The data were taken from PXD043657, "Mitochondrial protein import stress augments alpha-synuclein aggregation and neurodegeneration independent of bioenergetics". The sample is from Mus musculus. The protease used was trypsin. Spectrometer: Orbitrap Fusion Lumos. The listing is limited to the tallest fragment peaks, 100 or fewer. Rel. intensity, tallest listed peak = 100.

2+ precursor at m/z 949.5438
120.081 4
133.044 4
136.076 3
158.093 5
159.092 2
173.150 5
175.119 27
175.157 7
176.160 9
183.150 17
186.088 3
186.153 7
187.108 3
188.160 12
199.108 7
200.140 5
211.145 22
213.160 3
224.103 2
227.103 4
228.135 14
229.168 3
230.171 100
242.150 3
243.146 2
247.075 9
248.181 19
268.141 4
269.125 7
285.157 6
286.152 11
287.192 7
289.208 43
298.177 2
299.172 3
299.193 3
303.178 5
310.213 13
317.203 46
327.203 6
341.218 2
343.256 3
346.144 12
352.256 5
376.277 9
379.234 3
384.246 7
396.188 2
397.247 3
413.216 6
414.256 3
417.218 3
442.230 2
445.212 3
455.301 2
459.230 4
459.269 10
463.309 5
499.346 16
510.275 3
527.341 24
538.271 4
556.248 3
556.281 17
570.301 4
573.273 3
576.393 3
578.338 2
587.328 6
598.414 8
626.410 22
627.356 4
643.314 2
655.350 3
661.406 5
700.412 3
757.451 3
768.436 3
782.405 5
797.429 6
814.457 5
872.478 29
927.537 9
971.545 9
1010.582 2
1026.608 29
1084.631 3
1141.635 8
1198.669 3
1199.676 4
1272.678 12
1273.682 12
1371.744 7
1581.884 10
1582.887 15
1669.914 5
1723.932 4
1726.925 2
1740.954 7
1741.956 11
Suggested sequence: (+229.16)-SPLVMDVLNIQGVQR
Estimated confidence: 0.99
Modified residues: a TMT 6/10/11-plex tag on the N-terminus
Chemical formula: C80[13C]4H145N22[15N]O24S
Precursor error: +3.8 ppm
Cleavages seen: 13 of 14
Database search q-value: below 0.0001
Taxon: Mus musculus
Assigned peaks: 158.093 y1-NH3, 175.119 y1, 183.150 internal-PL-CO, 186.088 internal-QG, 200.140 internal-LN-CO, 211.145 internal-PL, 213.160 internal-LV, 228.135 internal-LN, 230.171 intact tag, 242.150 internal-IQ, 247.075 internal-MD, 285.157 internal-QGV, 286.152 y2-NH3, 289.208 a1, 299.172 internal-IQG, 303.178 y2, 310.213 internal-PLV, 317.203 b1, 327.203 internal-VLN, 341.218 internal-LNI, 346.144 internal-VMD, 413.216 internal-NIQG, 414.256 b2, 442.230 internal-DVLN, 445.212 internal-VMDV, 459.230 internal-LVMD, 459.269 y4, 499.346 a3, 527.341 b3, 556.281 internal-PLVMD, 570.301 y5-NH3, 587.328 y5, 598.414 a4, 626.410 b4, 655.350 internal-PLVMDV, 700.412 y6, 757.451 b5, 797.429 y7-NH3, 814.457 y7, 872.478 b6, 927.537 y8, 971.545 b7, 1026.608 y9, 1084.631 b8, 1141.635 y10, 1198.669 b9, 1199.676 b9 13C, 1272.678 y11, 1273.682 y11 13C, 1371.744 y12, 1581.884 y14, 1582.887 y14 13C